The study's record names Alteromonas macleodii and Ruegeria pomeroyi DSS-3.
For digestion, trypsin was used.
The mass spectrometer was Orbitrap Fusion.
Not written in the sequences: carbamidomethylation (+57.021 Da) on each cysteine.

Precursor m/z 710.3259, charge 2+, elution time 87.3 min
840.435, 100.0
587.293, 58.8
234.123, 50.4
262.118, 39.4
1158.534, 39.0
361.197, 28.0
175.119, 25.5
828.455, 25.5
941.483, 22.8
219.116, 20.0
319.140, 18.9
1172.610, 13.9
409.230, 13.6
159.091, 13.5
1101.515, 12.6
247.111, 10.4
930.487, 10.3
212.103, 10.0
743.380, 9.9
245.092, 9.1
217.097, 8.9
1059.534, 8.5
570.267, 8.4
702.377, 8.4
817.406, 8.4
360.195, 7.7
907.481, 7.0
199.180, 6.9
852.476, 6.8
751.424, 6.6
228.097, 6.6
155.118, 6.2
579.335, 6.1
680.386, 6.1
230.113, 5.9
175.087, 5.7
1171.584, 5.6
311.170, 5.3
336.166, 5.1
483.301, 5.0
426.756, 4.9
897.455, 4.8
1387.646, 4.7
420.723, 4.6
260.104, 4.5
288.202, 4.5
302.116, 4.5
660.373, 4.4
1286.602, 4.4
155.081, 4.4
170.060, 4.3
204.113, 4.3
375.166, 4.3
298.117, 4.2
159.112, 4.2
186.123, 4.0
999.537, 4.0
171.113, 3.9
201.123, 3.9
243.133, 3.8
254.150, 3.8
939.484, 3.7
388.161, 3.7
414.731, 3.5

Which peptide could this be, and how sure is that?
1. NFGCTPGVPEWR (confidence 99%)

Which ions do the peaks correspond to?
  155.081 PG internal
  159.091 immonium W
  175.119 y1
  234.123 a2
  245.092 b2-17
  254.150 PGV internal
  262.118 b2
  302.116 b3-17
  319.140 b3
  361.197 y2
  420.723 y7^2+
  570.267 y4-17
  587.293 y4
  743.380 y6
  840.435 y7
  941.483 y8
  1101.515 y9
  1158.534 y10
Further peaks fit a co-eluting peptide: AASVATGLATDGDFTATGLPHR (3+, m/z 710.36): b3 230.113, y3 409.230, y5 579.335, y6 680.386, y7 751.424, y9 999.537, y11 1171.584, y12 1286.602